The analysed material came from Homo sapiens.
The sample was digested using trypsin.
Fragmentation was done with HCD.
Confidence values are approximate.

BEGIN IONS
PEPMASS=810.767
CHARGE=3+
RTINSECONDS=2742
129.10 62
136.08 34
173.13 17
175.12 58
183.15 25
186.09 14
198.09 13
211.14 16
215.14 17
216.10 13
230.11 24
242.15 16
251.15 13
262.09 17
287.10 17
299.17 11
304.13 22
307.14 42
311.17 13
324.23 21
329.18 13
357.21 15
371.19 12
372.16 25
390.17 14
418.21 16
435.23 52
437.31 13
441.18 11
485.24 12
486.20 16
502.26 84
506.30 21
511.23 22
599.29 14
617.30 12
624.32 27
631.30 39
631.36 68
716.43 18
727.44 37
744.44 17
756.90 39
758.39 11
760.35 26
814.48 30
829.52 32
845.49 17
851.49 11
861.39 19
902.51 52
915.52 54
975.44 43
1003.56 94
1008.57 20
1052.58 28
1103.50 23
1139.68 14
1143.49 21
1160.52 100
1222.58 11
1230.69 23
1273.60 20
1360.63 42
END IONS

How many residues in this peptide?
The peptide is 21 residues long.

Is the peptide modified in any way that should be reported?
None to report.

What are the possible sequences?
LTKYPLLLQSIGQNTEEPTER - confident, 99%

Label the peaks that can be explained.
136.08: immonium Y
175.12: y1
215.14: b2
299.17: int. IGQ
311.17: int. LQS-H2O
324.23: int. PLL
329.18: int. LQS
372.16: y6-NH3^2
437.31: int. PLLL
485.24: y4-NH3
502.26: y4
506.30: b4
631.30: y5
716.43: b6
760.35: y6
829.52: b7
861.39: y7
975.44: y8
1103.50: y9
1139.68: b10-H2O
1143.49: y10-NH3
1160.52: y10
1273.60: y11
1360.63: y12

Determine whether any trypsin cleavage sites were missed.
Missed cleavages: 1; C-terminal to K3.

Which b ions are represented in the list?
b2, b4, b6 and b7.